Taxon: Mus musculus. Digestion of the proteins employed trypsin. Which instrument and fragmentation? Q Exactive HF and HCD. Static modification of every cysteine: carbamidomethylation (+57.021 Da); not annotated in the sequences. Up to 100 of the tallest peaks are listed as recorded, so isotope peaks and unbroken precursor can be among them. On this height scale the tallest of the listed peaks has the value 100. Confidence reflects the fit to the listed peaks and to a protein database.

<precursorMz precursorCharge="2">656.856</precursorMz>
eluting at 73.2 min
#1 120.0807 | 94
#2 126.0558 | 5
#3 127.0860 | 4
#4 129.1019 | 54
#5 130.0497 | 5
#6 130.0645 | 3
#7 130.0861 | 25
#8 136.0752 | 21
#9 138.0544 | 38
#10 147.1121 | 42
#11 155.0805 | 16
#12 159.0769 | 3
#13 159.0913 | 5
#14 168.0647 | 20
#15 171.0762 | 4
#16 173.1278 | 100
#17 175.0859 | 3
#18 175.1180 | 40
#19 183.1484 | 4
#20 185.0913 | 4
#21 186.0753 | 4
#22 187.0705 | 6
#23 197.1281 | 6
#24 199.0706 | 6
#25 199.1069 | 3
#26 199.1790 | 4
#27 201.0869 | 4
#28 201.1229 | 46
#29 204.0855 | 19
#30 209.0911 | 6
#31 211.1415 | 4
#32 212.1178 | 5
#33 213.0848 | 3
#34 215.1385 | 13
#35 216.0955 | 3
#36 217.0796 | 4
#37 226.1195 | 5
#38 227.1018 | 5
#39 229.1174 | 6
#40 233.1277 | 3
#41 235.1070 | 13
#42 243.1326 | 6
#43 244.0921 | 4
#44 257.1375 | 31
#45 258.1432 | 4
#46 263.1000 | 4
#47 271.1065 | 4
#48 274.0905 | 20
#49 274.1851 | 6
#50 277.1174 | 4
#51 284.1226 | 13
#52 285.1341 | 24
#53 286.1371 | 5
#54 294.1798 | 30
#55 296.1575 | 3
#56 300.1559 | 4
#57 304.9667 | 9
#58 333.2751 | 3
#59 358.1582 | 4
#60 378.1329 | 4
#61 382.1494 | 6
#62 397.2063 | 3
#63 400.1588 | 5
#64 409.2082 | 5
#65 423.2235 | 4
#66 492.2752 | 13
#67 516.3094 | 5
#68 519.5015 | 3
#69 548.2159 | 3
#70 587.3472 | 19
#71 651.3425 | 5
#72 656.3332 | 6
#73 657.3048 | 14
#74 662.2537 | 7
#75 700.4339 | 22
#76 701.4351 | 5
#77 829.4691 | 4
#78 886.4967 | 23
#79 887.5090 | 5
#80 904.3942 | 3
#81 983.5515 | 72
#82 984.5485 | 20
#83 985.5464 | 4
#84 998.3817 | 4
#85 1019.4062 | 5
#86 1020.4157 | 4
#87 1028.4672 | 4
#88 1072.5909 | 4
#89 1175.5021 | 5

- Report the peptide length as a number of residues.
  Residue count: 12.

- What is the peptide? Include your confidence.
  SLEPGELAELVR
Reliability: secure
Other candidates: none found

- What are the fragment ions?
  y1 at 175.1180, y2 at 274.1851, y4 at 516.3094, y5 at 587.3472, y6 at 700.4339, y7 at 829.4691, y8 at 886.4967, y9 at 983.5515, y9^2 at 492.2752, b2 at 201.1229, b4-H2O at 409.2082, a2 at 173.1278, EPG internal at 284.1226, GEL internal at 300.1559, LEPG internal at 397.2063, y6 iso1 at 701.4351, y9 iso1 at 984.5485, y9 iso2 at 985.5464

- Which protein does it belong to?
  N-acetylneuraminate-9-phosphate synthase (Nans, Q99J77), residues 253 to 264.